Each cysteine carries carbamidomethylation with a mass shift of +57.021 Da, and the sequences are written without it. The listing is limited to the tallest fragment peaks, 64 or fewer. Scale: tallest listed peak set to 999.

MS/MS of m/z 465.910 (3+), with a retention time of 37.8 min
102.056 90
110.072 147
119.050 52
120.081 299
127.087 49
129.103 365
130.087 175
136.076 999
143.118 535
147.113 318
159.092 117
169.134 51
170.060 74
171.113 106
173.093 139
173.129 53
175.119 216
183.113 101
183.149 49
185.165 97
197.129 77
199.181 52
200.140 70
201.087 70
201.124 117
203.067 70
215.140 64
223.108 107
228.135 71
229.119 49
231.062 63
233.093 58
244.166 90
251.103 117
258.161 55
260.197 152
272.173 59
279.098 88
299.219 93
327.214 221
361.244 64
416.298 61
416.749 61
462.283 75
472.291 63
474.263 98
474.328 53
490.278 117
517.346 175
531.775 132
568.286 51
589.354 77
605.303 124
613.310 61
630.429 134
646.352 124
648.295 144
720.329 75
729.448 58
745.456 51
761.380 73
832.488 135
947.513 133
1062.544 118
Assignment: GLYDDSDLTLKR 99%
Chemical formula: C60H98N16O22
Share of listed intensity explained: 38%
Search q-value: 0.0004
Order not fixed by the main ion series: G1-L2, L10-K11
Peak annotations: 175.119 y(1), 416.298 y(3), 517.346 y(4), 630.429 y(5), 745.456 y(6), 832.488 y(7), 416.749 y(7)^2, 947.513 y(8), 474.263 y(8)^2, 1062.544 y(9), 531.775 y(9)^2, 613.310 y(10)^2, 171.113 b(2), 200.140 y(3)-NH3^2, 143.118 a(2), 136.076 Y immonium

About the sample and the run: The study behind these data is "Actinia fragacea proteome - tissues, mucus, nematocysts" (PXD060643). Species of origin: Actinia fragacea. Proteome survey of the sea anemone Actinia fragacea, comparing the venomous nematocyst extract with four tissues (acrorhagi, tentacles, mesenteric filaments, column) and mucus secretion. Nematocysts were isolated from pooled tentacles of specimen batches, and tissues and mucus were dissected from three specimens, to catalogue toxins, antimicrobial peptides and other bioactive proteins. Sample details: extract: SDT buffer protein extract, trypsin digest. Protease used: trypsin. Acquisition details: instrument Q Exactive HF, fragmentation HCD.